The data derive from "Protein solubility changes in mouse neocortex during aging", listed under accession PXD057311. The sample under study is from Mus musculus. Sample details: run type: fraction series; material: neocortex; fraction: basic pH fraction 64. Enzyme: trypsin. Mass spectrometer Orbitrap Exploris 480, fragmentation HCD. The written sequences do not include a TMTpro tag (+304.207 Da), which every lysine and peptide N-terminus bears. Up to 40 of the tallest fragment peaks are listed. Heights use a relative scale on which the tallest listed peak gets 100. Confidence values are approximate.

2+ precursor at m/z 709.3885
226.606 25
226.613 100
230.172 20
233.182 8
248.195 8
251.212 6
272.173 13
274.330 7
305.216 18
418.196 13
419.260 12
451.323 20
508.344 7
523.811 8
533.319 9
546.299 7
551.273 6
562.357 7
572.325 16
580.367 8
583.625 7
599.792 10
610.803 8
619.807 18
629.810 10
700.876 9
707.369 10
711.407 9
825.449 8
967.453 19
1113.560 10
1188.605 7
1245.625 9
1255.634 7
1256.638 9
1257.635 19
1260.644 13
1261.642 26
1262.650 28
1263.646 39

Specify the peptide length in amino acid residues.
7 amino acid residues.

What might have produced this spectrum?
NSSNMEK, firm, 99%

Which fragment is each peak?
y1 +K = 451.323; y2 +E = 580.367; y3 +M = 711.407; y4 +N = 825.449; b1 +N = 419.260; b4 +SSN = 707.369; b6 +ME = 967.453; y2-H2O = 562.357; p-NH3++ = 700.876; intact tag = 305.216

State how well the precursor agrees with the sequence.
Expected m/z 709.3837; deviation +6.8 ppm.

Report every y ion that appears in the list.
y1, y2, y3 and y4.